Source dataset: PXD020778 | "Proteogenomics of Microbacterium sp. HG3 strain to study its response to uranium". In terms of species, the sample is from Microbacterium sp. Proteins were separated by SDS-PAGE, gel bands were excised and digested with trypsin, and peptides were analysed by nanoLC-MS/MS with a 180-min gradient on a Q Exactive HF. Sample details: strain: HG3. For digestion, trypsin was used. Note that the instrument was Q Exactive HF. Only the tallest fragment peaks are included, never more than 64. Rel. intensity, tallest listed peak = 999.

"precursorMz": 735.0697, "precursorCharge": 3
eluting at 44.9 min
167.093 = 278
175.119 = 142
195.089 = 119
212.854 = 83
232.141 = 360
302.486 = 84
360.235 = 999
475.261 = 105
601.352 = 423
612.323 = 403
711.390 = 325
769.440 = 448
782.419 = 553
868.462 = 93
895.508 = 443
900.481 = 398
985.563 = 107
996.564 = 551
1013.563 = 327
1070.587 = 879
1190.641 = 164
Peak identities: 360.235: y3; 475.261: y4; 612.323: y5; 711.390: y6; 782.419: y7; 895.508: y8; 996.564: y9; 1190.641: y11; 601.352: b5; 769.440: b7; 900.481: b8; 1013.563: b9; 1070.587: b10; 167.093: GH-CO internal; 195.089: GH internal
Possible peptides:
#1 RSMIIPAMLGHTIAVHDGRK, confident
Chemical formula: C95H163N31O25S2 | Calculated mass: 2202.1878 Da | Precursor error: -0.2 ppm | Share of listed intensity explained: 88% | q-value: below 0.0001